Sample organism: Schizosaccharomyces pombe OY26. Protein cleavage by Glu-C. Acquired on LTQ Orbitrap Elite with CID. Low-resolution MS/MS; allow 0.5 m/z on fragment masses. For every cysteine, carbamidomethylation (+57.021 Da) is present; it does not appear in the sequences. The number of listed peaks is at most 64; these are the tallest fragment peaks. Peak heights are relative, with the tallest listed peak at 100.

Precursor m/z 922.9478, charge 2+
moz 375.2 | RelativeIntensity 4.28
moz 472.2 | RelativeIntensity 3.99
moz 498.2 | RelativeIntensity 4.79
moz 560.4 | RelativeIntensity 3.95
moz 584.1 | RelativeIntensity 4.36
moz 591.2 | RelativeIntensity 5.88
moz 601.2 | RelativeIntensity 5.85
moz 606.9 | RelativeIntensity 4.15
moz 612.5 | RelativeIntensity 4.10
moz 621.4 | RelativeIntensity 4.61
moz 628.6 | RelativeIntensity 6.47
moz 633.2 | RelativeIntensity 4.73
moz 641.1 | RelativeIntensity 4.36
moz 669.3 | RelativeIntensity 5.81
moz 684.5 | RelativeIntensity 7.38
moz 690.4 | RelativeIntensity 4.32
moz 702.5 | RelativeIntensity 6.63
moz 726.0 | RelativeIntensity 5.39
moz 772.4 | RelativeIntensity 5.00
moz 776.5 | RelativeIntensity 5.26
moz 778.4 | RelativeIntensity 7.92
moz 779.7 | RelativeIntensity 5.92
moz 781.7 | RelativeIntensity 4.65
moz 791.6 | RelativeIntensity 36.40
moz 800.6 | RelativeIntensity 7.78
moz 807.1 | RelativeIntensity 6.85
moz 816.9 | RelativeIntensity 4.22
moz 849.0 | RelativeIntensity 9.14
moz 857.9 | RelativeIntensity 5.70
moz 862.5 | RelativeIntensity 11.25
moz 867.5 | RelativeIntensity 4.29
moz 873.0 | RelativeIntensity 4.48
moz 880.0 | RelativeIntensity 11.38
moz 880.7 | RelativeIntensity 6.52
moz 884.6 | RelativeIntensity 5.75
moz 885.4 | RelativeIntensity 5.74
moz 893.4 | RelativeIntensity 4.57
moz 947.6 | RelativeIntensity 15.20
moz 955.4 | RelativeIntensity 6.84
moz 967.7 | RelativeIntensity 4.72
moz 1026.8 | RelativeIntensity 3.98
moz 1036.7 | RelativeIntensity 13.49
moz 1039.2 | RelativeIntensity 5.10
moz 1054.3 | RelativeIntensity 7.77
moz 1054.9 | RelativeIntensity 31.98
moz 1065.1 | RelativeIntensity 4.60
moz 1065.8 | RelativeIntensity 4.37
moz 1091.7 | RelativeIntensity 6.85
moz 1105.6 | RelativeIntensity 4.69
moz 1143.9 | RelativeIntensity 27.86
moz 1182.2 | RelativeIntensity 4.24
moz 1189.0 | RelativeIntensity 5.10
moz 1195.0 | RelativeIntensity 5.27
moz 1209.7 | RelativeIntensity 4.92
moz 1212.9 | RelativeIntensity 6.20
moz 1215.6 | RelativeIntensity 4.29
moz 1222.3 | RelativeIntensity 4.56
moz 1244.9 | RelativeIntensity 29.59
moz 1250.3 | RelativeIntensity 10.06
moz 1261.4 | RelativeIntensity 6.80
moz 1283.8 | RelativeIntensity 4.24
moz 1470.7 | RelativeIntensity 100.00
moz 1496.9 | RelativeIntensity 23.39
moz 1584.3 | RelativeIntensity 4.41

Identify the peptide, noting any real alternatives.
1. TSSVPETPVGVSAANVSNE (confidence 0.99)

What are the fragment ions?
ion	m/z
b4	375.2
b7-H2O	684.5
b7	702.5
b8-H2O	781.7
y8	791.6
b9-H2O	880.7
y10	947.6
a11	1026.8
b11-H2O	1036.7
b11	1054.9
y12	1143.9
b13	1212.9
y13	1244.9
b14	1283.8
y15	1470.7
b16	1496.9

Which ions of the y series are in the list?
y8, y10, y12, y13 and y15.

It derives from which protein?
SAGA complex/transcription factor TFIID complex subunit Taf12 (taf12, O13722), residues 242 to 260.